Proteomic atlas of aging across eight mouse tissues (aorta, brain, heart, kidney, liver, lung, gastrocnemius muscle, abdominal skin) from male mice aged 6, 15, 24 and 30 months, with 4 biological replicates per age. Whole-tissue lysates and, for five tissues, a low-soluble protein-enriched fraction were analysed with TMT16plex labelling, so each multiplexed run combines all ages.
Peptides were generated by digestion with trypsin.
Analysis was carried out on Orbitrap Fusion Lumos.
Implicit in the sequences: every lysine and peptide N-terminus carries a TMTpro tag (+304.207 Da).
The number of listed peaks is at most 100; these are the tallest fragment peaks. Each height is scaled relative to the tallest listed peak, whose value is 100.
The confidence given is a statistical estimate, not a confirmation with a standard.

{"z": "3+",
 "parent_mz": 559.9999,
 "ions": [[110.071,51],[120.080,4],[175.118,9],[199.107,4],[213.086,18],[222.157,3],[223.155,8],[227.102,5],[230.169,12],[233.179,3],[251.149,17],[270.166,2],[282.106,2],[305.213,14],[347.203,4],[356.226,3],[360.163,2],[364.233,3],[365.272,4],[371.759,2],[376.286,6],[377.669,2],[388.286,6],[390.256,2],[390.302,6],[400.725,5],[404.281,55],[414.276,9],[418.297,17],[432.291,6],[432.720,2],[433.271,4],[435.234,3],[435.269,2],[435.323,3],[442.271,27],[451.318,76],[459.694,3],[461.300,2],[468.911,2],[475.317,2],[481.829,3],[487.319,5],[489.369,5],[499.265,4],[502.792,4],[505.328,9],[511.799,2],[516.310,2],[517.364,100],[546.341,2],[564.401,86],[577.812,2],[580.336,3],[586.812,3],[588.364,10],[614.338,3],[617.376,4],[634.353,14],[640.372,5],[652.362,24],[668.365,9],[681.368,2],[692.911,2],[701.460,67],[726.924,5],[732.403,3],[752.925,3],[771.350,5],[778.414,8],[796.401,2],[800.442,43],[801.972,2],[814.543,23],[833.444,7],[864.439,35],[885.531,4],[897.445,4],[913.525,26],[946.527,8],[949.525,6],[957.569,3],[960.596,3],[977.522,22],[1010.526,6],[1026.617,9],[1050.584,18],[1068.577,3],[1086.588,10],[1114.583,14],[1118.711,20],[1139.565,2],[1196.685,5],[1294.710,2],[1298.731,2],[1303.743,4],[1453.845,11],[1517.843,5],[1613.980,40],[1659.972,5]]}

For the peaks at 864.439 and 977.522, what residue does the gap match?
The two peaks differ by 113.083; this matches leucine or isoleucine (L/I), residue mass 113.084.

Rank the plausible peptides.
* ISM[Oxidation]PDLHLK: confident

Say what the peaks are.
y1 = 451.32, y2 = 564.40, y3 = 701.46, y4 = 814.54, y6 = 1026.62, b1 = 418.30, b2 = 505.33, b3 = 652.36, b5 = 864.44, b6 = 977.52, b7 = 1114.58, b8++ = 614.34, y8-CH4SO = 1196.69, b2-H2O = 487.32, b3-CH4SO = 588.36, b3-H2O = 634.35, b5-CH4SO = 800.44, b6-CH4SO = 913.53, b7-CH4SO = 1050.58, a1 = 390.30, a6 = 949.53, a7 = 1086.59, internal PD = 213.09, internal LH-CO = 223.16, internal LH = 251.15, internal LHL = 364.23, immonium H = 110.07, intact tag = 305.21

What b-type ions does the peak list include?
b1, b2, b3, b5, b6, b7 and b8.

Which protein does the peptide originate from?
AHNAK nucleoprotein (Ahnak, E9Q616), residues 1320 to 1328.

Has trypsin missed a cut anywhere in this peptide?
No missed sites.

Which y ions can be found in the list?
y1, y2, y3, y4 and y6.